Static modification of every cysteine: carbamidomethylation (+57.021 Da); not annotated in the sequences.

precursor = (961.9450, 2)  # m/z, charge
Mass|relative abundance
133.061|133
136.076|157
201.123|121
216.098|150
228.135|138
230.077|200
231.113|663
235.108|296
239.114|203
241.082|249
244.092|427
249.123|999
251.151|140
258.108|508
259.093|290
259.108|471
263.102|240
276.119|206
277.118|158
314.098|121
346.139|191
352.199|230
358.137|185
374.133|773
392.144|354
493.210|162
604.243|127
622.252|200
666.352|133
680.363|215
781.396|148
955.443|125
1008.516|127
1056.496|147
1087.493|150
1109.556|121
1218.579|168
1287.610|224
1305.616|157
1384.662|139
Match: EFDFTNITHLSLNDQE
How sure: near certain, 99%
Chemical formula: C84H123N21O31; Precursor mass error: +3.2 ppm; Backbone bonds with an ion: 8 of 15; Protein: Rab GDP dissociation inhibitor (gdi-1, Q2V4S2); Precursor neutral mass: 1921.875 Da; Order not fixed by the main ion series: E1-F2, T5-I7, H9-L10, L12-D14, Q15-E16
Identified fragments:
276.119  y2
955.443  y8
1056.496  y9
1384.662  y12
277.118  b2
392.144  b3
1218.579  b10
1305.616  b11
258.108  y2-H2O
259.093  y2-NH3
259.108  b2-H2O
374.133  b3-H2O
622.252  b5-H2O
1087.493  b9-H2O
1287.610  b11-H2O
249.123  a2
201.123  internal LS
216.098  internal TN
228.135  internal NI
230.077  internal ND
235.108  internal FD-CO
239.114  internal TH
244.092  internal DQ
251.151  internal HL
263.102  internal FD
352.199  internal ITH
358.137  internal NDQ

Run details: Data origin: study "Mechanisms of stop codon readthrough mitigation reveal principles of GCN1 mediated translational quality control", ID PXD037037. The study covers Caenorhabditis elegans and Homo sapiens. Digest: trypsin. For these measurements the instrument was Q Exactive HF and fragmentation was done by HCD.